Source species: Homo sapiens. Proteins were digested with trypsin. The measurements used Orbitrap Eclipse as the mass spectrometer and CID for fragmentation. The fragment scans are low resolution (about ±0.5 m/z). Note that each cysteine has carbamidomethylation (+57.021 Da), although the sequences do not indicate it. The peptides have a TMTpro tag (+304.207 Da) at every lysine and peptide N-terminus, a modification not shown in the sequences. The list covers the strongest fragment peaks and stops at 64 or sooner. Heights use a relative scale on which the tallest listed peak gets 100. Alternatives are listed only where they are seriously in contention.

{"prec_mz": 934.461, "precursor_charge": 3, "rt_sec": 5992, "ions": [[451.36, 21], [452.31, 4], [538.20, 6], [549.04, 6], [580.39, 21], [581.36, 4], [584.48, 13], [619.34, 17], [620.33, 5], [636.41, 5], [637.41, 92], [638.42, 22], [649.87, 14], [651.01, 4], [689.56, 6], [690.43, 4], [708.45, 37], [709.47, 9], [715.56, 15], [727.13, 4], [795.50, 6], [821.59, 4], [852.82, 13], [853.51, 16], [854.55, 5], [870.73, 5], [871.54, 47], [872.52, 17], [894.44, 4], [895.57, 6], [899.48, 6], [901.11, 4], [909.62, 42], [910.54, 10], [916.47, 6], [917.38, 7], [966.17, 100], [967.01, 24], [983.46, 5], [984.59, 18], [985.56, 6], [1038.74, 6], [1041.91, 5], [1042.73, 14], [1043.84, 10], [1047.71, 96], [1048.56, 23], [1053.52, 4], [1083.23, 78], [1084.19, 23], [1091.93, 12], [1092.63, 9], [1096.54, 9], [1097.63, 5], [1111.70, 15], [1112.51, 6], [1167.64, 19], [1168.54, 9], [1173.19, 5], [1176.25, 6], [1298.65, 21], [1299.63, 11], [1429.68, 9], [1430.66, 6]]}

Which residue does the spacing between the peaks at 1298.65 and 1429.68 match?
The peaks are 131.03 apart, matching methionine (M) with residue mass 131.04.

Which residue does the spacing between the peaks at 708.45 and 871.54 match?
The residue mass of tyrosine (Y) is 163.06, which matches the gap of 163.09.

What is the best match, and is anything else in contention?
AFGGGCELAMMCDIIYAGEK (confident, 99%)

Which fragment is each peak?
y1 451.36 | y1 M+1 452.31 | y2 or b3 580.39 | b9++ 584.48 | b4-H2O or y3-H2O 619.34 | y3 or b4 637.41 | b10++ 649.87 | y4 708.45 | y4 M+1 709.47 | b11++ 715.56 | b12++ 795.50 | b13++ 852.82 | y12++ or y5-H2O 853.51 | y5 871.54 | y5 M+1 872.52 | b14++ 909.62 | b15++ 966.17 | b7 983.46 | y6 984.59 | y6 M+1 985.56 | b16++ 1047.71 | y16++ or b17++ 1083.23 | b8 1096.54 | y17++ or b18++ 1111.70 | b9 1167.64 | b9 M+1 1168.54 | b19++ 1176.25 | b10 1298.65 | b10 M+1 1299.63 | b11 1429.68 | b11 M+1 1430.66